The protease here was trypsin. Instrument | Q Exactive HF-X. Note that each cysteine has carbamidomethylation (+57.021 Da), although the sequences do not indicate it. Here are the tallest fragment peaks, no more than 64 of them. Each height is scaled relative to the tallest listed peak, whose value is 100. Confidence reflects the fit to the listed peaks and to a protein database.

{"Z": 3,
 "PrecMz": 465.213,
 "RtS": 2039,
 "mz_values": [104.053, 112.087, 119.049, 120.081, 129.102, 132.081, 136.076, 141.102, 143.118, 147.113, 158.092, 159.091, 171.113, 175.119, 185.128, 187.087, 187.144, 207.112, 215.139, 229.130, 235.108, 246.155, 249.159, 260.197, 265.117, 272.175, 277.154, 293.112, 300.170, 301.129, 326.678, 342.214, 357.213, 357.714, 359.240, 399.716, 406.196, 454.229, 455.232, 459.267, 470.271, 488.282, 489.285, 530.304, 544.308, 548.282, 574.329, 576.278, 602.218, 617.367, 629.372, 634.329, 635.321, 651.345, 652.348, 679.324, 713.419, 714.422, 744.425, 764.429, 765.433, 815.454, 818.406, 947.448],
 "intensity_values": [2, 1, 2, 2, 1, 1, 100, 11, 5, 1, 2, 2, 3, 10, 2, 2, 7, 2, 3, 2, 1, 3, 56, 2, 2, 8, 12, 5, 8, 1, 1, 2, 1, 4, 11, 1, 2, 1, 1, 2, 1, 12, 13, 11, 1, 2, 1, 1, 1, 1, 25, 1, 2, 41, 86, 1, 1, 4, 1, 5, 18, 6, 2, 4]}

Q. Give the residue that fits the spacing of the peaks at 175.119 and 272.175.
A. The residue matching the gap of 97.056 is proline (P), residue mass 97.053.

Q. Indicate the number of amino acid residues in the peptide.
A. 11 residues.

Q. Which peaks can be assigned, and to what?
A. 175.119: y1+; 272.175: y2+; 548.282: y4+; 679.324: y5+; 301.129: b2+; 602.218: b5+; 158.092: y1-NH3+; 104.053: M immonium; 112.087: R-NH3 immonium; 120.081: F immonium; 136.076: Y immonium

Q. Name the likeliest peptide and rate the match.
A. {"YHDDAIMFEPR": "fairly high, 95%"}
Likely co-fragmented peptide: YLYEIAR (2+), giving 246.155: y2+; 277.154: b2+; 359.240: y3+; 488.282: y4+; 651.345: y5+; 764.429: y6+